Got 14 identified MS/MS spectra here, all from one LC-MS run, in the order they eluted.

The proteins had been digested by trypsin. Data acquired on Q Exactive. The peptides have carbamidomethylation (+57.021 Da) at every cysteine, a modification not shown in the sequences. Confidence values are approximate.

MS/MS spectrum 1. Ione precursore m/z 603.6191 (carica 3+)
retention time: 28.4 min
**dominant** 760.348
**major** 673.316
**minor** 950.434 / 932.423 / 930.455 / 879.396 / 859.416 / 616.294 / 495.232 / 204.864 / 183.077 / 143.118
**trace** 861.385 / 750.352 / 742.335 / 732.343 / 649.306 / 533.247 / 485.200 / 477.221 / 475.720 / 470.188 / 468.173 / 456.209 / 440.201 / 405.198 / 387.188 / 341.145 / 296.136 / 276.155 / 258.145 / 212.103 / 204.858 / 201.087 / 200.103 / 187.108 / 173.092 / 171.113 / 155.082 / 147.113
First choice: AQGHTPGTEAVSGPNEEK [high]
Chemical formula: C74H117N23O30 | Monoisotopic mass: 1807.8337 Da
Interpreted peaks:
143.118 int AV-CO
147.113 y1
155.082 int PG
171.113 int AV
173.092 int EA-CO
183.077 b2-NH3
187.108 int VS
200.103 b2
201.087 int EA
212.103 int PN
258.145 y2-H2O
276.155 y2
296.136 int GHT
341.145 int PNE
387.188 y3-H2O
405.198 y3
440.201 b9^2
456.209 int PGTEA
470.188 int PNEE
475.720 b10^2
477.221 b5-H2O
495.232 b5
616.294 y5
649.306 b7
673.316 y6
732.343 b8-H2O
742.335 y7-H2O
750.352 b8
760.348 y7
859.416 y8
861.385 b9-H2O
879.396 b9
930.455 y9
932.423 b10-H2O
950.434 b10

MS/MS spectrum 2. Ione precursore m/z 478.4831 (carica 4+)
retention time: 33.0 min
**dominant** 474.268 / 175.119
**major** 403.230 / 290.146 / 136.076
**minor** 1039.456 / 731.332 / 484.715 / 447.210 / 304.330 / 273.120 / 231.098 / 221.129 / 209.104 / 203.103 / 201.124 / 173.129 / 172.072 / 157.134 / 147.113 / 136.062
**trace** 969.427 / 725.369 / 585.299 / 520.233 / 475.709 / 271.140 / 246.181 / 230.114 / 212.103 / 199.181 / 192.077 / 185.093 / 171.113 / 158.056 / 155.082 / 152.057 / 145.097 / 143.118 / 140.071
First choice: AHTHYTQEAVNGQAIDR [high]
Chemical formula: C80H123N27O28 | Monoisotopic mass: 1909.9031 Da
Interpreted peaks:
136.076 imm Y
143.118 int AV-CO
171.113 int AV
172.072 int NG
175.119 y1
209.104 b2
212.103 int TQ-H2O
230.114 int TQ
271.140 int VNG
273.120 y2-NH3
290.146 y2
403.230 y3
447.210 b4
474.268 y4
475.709 b8-H2O^2
484.715 b8^2
520.233 b9^2
585.299 y5-NH3
1039.456 b9

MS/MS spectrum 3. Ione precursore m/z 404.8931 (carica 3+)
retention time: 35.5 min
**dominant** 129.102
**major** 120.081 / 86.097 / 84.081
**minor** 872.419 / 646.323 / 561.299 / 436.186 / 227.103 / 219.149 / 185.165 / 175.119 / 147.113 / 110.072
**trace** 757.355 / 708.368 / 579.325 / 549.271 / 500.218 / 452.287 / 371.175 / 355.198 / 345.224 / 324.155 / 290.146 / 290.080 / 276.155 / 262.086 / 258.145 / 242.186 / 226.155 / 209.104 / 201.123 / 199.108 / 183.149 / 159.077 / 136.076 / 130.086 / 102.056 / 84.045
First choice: VLKPEPICEK [high]
Chemical formula: C54H93N13O16S | Monoisotopic mass: 1211.6584 Da
Interpreted peaks:
84.045 imm E-H2O
84.081 imm K-NH3
86.097 imm L/I
102.056 imm E
129.102 y1-H2O
130.086 y1-NH3
147.113 y1
185.165 a2
258.145 y2-H2O
276.155 y2
324.155 int PEP
355.198 int KPE
371.175 int PIC
436.186 y3
500.218 int EPIC
549.271 y4
646.323 y5
757.355 y6-H2O
872.419 y7

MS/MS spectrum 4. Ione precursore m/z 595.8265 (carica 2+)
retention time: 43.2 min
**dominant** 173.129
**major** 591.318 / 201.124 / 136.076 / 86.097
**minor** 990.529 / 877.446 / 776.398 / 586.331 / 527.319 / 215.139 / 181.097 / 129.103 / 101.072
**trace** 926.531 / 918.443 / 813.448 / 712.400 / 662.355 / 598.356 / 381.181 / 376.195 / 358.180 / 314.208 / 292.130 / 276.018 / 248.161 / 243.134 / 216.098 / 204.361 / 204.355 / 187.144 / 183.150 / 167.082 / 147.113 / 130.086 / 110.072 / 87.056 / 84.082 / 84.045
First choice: TVLTNAPIM[Oxidation]SK [high]
Chemical formula: C51H91N13O17S | Monoisotopic mass: 1189.6377 Da
Interpreted peaks:
84.082 imm K-NH3
86.097 imm L/I
87.056 imm N
129.103 y1-H2O
130.086 y1-NH3
147.113 y1
173.129 a2
187.144 int LT-CO
201.124 b2
215.139 int LT
216.098 int TN
314.208 b3
358.180 int PIM[Oxidation]
381.181 y3
527.319 y5-CH4SO
591.318 y5
598.356 y6-CH4SO
662.355 y6
712.400 y7-CH4SO
776.398 y7
813.448 y8-CH4SO
877.446 y8
926.531 y9-CH4SO
990.529 y9

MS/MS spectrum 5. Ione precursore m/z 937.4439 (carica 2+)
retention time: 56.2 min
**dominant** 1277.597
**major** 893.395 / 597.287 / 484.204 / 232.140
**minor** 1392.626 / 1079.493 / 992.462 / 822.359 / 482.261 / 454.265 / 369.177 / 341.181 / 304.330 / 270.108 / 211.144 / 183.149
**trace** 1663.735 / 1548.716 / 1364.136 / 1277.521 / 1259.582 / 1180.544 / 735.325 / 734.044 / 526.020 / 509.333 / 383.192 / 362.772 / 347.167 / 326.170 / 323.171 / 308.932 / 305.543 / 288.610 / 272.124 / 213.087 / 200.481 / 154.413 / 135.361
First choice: IPDGVDPTSVASTASEDGR [high]
Chemical formula: C76H124N22O33 | Monoisotopic mass: 1872.8701 Da
Interpreted peaks:
183.149 a2
211.144 b2
213.087 int PD
232.140 y2
270.108 int PDG
272.124 int DGV
326.170 b3
347.167 y3
369.177 int PDGV
383.192 b4
454.265 a5
482.261 b5
484.204 int PDGVD
597.287 b6
735.325 y7
822.359 y8
893.395 y9
992.462 y10
1079.493 y11
1180.544 y12
1259.582 y13-H2O
1277.597 y13
1392.626 y14
1548.716 y16
1663.735 y17

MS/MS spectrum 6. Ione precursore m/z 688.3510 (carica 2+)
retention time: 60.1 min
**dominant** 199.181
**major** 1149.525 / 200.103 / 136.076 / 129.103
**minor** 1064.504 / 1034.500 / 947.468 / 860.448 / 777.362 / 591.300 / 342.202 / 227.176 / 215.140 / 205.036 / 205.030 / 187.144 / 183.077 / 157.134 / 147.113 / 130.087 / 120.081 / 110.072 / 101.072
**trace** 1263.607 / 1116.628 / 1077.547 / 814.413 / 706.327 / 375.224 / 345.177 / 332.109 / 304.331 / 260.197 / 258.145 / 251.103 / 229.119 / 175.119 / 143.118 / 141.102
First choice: LLDSGLADTDDIK [high]
Chemical formula: C58H98N14O24 | Monoisotopic mass: 1374.6878 Da
Interpreted peaks:
129.103 y1-H2O
130.087 y1-NH3
147.113 y1
199.181 a2
227.176 b2
229.119 int LD
258.145 int SGL
260.197 y2
332.109 int DTD
342.202 b3
375.224 y3
591.300 y5
706.327 y6
777.362 y7
947.468 y9
1034.500 y10
1149.525 y11

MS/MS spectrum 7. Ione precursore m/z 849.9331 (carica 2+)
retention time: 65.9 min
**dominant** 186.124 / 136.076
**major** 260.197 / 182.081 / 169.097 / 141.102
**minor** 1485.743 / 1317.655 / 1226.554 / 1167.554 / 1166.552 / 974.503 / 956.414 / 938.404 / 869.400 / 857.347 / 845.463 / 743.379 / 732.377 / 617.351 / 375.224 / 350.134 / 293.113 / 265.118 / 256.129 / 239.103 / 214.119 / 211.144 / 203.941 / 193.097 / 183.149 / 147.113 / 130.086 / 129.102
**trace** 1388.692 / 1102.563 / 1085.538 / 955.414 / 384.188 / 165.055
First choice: NVPASQQELDELDLK [high]
Chemical formula: C72H119N19O28 | Monoisotopic mass: 1697.8472 Da
Interpreted peaks:
129.102 y1-H2O
130.086 y1-NH3
147.113 y1
186.124 a2
214.119 b2
256.129 int PAS
260.197 y2
375.224 y3
384.188 int PASQ
617.351 y5
732.377 y6
743.379 y13^2
845.463 y7
974.503 y8
1085.538 y9-NH3
1102.563 y9
1317.655 y11
1388.692 y12
1485.743 y13

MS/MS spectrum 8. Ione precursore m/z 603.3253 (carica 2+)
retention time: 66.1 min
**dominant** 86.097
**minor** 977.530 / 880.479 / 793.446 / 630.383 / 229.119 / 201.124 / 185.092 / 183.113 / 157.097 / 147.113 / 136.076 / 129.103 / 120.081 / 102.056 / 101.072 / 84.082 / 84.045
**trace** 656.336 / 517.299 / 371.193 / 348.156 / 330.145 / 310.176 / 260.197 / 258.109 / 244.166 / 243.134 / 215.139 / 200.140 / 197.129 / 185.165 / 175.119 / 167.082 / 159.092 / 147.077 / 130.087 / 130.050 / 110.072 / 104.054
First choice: LDPSYIEQLK [high]
Chemical formula: C55H88N12O18 | Monoisotopic mass: 1204.6340 Da
Interpreted peaks:
84.045 imm E-H2O
84.082 imm K-NH3
86.097 imm L/I
101.072 imm Q
102.056 imm E
129.103 y1-H2O
130.087 y1-NH3
136.076 imm Y
147.113 y1
157.097 int PS-CO
167.082 int PS-H2O
185.092 int PS
201.124 a2
215.139 int IE-CO
229.119 b2
243.134 int IE
258.109 int EQ
260.197 y2
330.145 int PSY-H2O
348.156 int PSY
371.193 int IEQ
517.299 y4
630.383 y5
793.446 y6
880.479 y7
977.530 y8

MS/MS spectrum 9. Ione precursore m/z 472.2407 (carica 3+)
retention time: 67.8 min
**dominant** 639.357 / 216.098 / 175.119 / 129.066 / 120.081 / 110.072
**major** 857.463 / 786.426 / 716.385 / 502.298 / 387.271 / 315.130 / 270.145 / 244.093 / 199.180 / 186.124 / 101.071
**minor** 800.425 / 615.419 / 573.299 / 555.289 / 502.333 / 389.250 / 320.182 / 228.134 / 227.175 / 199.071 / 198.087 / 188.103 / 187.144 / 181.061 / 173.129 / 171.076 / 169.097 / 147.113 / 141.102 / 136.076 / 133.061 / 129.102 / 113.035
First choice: TNVDQAFHDLVR [high]
Chemical formula: C61H95N19O20 | Monoisotopic mass: 1413.7001 Da
Interpreted peaks:
101.071 imm Q
110.072 imm H
120.081 imm F
175.119 y1
188.103 a2
198.087 b2-H2O
199.071 b2-NH3
216.098 b2
244.093 int DQ
315.130 int DQA
320.182 y5^2
387.271 y3
502.298 y4
639.357 y5
786.426 y6
857.463 y7

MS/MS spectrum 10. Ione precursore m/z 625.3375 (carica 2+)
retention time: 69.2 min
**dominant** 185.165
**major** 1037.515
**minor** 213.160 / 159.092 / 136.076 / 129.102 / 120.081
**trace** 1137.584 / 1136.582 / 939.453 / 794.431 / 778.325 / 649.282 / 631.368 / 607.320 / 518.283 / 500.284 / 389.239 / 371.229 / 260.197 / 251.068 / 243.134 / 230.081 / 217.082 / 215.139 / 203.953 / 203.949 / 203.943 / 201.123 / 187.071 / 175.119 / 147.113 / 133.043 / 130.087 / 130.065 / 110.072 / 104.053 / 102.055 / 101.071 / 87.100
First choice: IVGGEYLEEIK [high]
Chemical formula: C57H92N12O19 | Monoisotopic mass: 1248.6602 Da
Interpreted peaks:
102.055 imm E
129.102 y1-H2O
130.087 y1-NH3
136.076 imm Y
147.113 y1
185.165 a2
187.071 int GE
213.160 b2
215.139 int LE-CO
243.134 int LE
260.197 y2
371.229 y3-H2O
389.239 y3
518.283 y4
631.368 y5
794.431 y6
1037.515 y9
1136.582 y10
1137.584 y10 13C

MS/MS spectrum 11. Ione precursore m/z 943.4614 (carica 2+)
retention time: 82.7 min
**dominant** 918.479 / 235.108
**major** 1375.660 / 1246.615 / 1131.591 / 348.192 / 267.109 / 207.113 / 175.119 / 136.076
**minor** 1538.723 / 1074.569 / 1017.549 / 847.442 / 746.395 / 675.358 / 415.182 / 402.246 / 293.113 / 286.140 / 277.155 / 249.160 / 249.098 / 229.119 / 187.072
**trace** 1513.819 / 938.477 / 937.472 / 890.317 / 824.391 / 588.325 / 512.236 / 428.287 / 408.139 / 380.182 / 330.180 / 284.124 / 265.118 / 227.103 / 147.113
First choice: SFLYEDGGVATASWNIR [high]
Chemical formula: C85H124N22O27 | Monoisotopic mass: 1884.9006 Da
Interpreted peaks:
136.076 imm Y
175.119 y1
207.113 a2
235.108 b2
249.160 int LY-CO
265.118 int YE-CO
277.155 int LY
293.113 int YE
330.180 b3-H2O
348.192 b3
402.246 y3
408.139 int YED
588.325 y4
675.358 y5
746.395 y6
847.442 y7
918.479 y8
1017.549 y9
1074.569 y10
1131.591 y11
1246.615 y12
1375.660 y13
1538.723 y14

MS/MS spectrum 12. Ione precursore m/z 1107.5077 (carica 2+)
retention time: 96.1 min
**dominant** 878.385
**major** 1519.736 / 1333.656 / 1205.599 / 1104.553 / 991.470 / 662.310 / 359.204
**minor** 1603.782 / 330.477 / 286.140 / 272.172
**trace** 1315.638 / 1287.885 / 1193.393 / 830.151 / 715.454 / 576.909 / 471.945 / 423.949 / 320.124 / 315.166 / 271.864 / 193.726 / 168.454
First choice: IDGFDM[Oxidation]WQTLLSESTDSPR [high]
Chemical formula: C95H144N24O35S | Monoisotopic mass: 2212.9947 Da
Interpreted peaks:
272.172 y2
286.140 b3
320.124 int DGF
359.204 y3
662.310 y6
878.385 y8
991.470 y9
1104.553 y10
1205.599 y11
1315.638 y12-H2O
1333.656 y12
1519.736 y13

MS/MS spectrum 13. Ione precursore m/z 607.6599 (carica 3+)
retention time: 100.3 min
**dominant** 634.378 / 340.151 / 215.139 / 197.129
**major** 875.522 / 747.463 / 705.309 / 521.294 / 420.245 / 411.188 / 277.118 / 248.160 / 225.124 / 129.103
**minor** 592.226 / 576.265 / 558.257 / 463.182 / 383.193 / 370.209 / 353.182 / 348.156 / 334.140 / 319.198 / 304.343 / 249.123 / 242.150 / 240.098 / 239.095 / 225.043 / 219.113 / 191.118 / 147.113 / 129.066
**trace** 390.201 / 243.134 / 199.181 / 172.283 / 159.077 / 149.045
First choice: EIDAFELQQILTTATK [high]
Chemical formula: C81H133N19O28 | Monoisotopic mass: 1819.9567 Da
Interpreted peaks:
129.103 y1-H2O
147.113 y1
191.118 int AF-CO
215.139 a2
219.113 int AF
225.124 b2-H2O
242.150 int LQ
243.134 b2
248.160 y2
249.123 int FE-CO
277.118 int FE
319.198 y3
334.140 int DAF
340.151 b3-H2O
348.156 int AFE
370.209 int LQQ
390.201 int FEL
411.188 b4-H2O
420.245 y4
463.182 int DAFE
521.294 y5
558.257 b5-H2O
576.265 b5
634.378 y6
705.309 b6
747.463 y7
875.522 y8

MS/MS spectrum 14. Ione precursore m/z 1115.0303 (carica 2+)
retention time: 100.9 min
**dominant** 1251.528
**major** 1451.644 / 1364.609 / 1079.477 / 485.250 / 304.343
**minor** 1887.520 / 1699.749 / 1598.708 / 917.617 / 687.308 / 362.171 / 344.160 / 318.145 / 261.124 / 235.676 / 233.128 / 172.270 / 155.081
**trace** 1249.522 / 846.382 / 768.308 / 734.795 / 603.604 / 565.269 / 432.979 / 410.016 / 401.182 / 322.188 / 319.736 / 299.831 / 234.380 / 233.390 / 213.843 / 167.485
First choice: VLGPYTFSIGDTSGFSDYFR [fairly high]
Chemical formula: C104H145N23O32 | Monoisotopic mass: 2228.0426 Da
Interpreted peaks:
155.081 int GP
233.128 int PY-CO
261.124 int PY
318.145 int GPY
322.188 y2
344.160 int PYT-H2O
362.171 int PYT
485.250 y3
687.308 y5
1079.477 y9
1251.528 y11
1364.609 y12
1451.644 y13
1598.708 y14
1699.749 y15